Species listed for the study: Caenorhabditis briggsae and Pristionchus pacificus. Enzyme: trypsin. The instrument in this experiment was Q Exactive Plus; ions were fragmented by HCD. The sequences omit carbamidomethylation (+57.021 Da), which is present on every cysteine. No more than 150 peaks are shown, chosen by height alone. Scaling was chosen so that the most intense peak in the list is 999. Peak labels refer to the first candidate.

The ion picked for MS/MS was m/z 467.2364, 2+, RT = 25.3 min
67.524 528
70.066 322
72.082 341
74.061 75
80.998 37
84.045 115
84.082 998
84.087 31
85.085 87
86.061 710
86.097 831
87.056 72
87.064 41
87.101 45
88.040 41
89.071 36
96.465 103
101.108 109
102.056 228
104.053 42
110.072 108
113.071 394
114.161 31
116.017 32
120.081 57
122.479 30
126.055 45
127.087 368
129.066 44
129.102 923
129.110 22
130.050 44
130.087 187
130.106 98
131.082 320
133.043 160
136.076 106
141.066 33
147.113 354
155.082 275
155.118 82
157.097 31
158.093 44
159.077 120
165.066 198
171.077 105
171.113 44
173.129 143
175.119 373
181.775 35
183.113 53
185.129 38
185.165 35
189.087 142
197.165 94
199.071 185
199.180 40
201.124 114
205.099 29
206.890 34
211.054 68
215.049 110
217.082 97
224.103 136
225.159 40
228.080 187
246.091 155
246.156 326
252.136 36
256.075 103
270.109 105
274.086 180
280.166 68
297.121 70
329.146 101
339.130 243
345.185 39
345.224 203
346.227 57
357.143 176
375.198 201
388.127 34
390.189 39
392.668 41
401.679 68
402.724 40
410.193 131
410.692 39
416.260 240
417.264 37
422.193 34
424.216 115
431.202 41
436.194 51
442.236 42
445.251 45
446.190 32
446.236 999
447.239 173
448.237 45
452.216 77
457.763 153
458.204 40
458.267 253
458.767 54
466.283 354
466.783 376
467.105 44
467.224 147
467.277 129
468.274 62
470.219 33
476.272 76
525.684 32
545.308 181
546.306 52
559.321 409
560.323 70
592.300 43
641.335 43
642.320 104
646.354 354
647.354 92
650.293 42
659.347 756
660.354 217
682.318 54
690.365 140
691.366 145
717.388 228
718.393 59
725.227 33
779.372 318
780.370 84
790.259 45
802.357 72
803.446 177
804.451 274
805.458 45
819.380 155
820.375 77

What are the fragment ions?
175.119 → y1
246.156 → y2
375.198 → y3
446.236 → y4
559.321 → y5
280.166 → y5²⁺
646.354 → y6
717.388 → y7
217.082 → b2
158.093 → y1-NH3
199.071 → b2-H2O
270.109 → b3-H2O
357.143 → b4-H2O
102.056 → a1
189.087 → a2
84.045 → imm. E-H2O
86.097 → imm. L/I
87.101 → imm. L/I M+1
447.239 → y4 M+1
560.323 → y5 M+1
647.354 → y6 M+1
718.393 → y7 M+1

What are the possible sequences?
1) ESASIAEAR, 99%

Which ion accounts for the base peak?
m/z: 446.236 | Ion: y4 | Description: the last 4 residues (AEAR), charge 1+